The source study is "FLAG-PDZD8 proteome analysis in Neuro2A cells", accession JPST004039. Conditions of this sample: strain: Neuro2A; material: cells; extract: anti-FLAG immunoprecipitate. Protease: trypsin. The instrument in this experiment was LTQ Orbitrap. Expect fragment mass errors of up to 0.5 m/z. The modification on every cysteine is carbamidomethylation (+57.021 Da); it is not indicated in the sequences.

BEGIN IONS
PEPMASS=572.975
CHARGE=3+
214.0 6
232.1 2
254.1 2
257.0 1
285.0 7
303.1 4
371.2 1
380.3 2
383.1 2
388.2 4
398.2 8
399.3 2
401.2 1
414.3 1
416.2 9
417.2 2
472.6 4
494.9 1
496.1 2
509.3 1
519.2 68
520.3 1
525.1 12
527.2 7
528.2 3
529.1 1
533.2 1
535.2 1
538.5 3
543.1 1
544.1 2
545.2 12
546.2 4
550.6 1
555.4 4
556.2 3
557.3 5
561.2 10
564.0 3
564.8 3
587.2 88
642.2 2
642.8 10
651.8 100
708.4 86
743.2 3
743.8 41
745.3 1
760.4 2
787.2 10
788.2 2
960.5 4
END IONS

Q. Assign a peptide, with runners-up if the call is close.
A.
1. SGSALEPSVESVKTGIR (0.99)

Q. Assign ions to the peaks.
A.
587.2	y11++
651.8	y12++
708.4	y13++
743.8	y14++
496.1	y14+++
787.2	y15++
525.1	y15+++
544.1	y16+++
232.1	b3+
303.1	b4+
416.2	b5+
545.2	b6+
557.3	y5-NH3+
519.2	y15-H2O+++
285.0	b4-H2O+
398.2	b5-H2O+
527.2	b6-H2O+
388.2	a5+
642.8	y12-NH3++ or y12-H2O++
399.3	b5-H2O+ isotope
417.2	b5+ isotope
528.2	b6-H2O+ isotope
546.2	b6+ isotope